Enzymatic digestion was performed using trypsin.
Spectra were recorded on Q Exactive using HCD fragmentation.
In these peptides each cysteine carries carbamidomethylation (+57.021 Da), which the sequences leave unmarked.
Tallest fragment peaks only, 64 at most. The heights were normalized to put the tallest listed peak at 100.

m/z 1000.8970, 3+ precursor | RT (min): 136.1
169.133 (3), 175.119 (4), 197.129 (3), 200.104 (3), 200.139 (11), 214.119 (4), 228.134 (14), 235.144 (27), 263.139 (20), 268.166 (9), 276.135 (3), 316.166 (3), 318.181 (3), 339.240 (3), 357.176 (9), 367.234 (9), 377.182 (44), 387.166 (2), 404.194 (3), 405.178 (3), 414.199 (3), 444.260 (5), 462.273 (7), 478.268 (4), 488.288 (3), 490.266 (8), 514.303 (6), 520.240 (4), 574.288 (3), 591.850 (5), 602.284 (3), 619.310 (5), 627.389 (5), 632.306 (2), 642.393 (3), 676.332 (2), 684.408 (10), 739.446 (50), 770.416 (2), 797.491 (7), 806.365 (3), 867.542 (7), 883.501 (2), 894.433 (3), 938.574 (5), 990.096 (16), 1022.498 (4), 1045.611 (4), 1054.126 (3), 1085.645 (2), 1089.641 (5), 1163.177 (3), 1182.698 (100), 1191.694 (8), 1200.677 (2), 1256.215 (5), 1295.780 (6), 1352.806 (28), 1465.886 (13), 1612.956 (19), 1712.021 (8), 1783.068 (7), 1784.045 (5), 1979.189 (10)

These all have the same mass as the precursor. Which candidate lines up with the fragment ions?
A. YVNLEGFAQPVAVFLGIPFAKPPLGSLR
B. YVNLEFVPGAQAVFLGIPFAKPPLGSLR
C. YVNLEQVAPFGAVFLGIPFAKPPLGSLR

YVNLEGFAQPVAVFLGIPFAKPPLGSLR, listed as A. b and y ion matches: 28 for A, 20 for B and 20 for C.

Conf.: 99%
Interpreted peaks:
* 1182.698 = y11
* 739.446 = y7
* 377.182 = b3
* 1352.806 = y13
* 235.144 = a2
* 263.139 = b2
* 1612.956 = y15
* 990.096 = y19²⁺
* 228.134 = internal-NL
* 1465.886 = y14
* 200.139 = internal-AK
* 1979.189 = y19
* 357.176 = internal-NLE
* 268.166 = internal-PVA
* 367.234 = internal-PVAV
* 490.266 = b4
* 1191.694 = y23²⁺
* 1712.021 = y16
* 867.542 = y8
* 462.273 = a4
* 1783.068 = y17
* 1295.780 = y12
* 514.303 = internal-PVAVF
* 1089.641 = y21²⁺
* 1256.215 = y24²⁺
* 619.310 = b5
* 591.850 = y11²⁺
* 938.574 = y9
* 444.260 = internal-PFAK
* 627.389 = internal-PVAVFL
* 1045.611 = y20-NH3²⁺
* 214.119 = internal-VN
* 1022.498 = b9
* 175.119 = y1
* 642.393 = y6
* 169.133 = internal-PV-CO
* 316.166 = internal-PFA
* 1054.126 = y20²⁺
* 318.181 = internal-AVF
* 806.365 = b7-NH3
* 197.129 = internal-PV
* 276.135 = internal-GFA
* 894.433 = b8
* 414.199 = internal-NLEG
* 1163.177 = y22²⁺
* 405.178 = internal-EGFA
* 200.104 = internal-AQ
* 602.284 = b5-NH3
* 404.194 = internal-GFAQ
* 676.332 = b6
* 1085.645 = y10